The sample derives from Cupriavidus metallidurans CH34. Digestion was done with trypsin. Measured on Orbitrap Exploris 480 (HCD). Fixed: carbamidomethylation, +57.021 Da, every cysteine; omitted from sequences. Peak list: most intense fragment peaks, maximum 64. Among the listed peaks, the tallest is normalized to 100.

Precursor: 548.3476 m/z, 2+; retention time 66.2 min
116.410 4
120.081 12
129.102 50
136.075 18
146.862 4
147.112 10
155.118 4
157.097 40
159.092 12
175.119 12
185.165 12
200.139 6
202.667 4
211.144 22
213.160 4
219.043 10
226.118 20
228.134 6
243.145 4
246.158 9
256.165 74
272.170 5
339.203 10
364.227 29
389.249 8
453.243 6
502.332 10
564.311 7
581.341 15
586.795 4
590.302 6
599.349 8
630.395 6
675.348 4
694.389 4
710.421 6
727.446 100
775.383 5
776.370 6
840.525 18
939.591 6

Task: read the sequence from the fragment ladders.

Precursor m/z 548.3476 at 2+ works out to 1094.681 Da neutral mass.

y series read C-terminus first; origin at water plus a proton (19.018):
y1 147.112: +128.094 = K
y3 389.249: +242.137 = possibly E + L/I, or K + N
y4 502.332: +113.083 = L/I
y5 630.395: +128.063 = Q
y6 727.446: +97.051 = P
y7 840.525: +113.079 = L/I
y8 939.591: +99.066 = V
Final y -> MH+: 156.10 = possibly R, or G + V

b ions in order from the N-terminus, measured from a proton (1.007):
b? 157.097: +156.090 = possibly R, or G + V
b? 256.165: +99.068 = V

Combined: <156.090>VLPQL<242.137>K. These steps give only the mass of each gap. Mass does not tell L from I, so L stands for either.

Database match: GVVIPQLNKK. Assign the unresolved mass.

- GV: calculated 156.090, observed 156.090
- NK: calculated 242.138, observed 242.137
Calculated mass 1094.681 Da; observed 1094.681 Da.

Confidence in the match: 99%
What each peak is: 147.112 [y1], 389.249 [y3], 502.332 [y4], 630.395 [y5], 727.446 [y6], 364.227 [y6++], 840.525 [y7], 939.591 [y8], 157.097 [b2], 256.165 [b3], 710.421 [y6-NH3], 129.102 [a2], 185.165 [int. VI-CO], 200.139 [int. LN-CO], 211.144 [int. IP], 213.160 [int. VI], 226.118 [int. PQ], 228.134 [int. LN], 243.145 [int. NK], 339.203 [int. IPQ], 453.243 [int. PQLN], 581.341 [int. PQLNK]